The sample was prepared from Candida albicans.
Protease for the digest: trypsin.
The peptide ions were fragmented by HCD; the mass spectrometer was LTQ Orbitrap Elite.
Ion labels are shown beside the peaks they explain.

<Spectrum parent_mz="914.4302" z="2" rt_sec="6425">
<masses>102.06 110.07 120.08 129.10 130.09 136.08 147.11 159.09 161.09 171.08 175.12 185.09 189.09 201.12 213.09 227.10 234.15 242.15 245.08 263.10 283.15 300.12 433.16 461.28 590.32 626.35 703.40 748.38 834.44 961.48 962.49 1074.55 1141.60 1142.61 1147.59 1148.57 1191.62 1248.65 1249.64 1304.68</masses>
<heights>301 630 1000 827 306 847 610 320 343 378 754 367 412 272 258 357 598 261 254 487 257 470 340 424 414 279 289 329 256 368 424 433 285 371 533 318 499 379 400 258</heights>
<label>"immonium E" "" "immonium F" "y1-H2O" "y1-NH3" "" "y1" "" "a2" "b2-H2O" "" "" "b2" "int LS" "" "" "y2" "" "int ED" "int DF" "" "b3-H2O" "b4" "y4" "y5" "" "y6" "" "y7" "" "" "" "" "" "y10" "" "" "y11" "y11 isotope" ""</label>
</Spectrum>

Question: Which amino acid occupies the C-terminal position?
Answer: It is lysine (K).

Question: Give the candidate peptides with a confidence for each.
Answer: STEDFTGQQMLENLSK (0.99)

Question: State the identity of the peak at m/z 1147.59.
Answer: The peak at m/z 1147.59 belongs to y10, i.e. the last 10 residues (GQQMLENLSK), charge 1+.

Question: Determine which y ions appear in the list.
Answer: y1, y2, y4, y5, y6, y7, y10 and y11.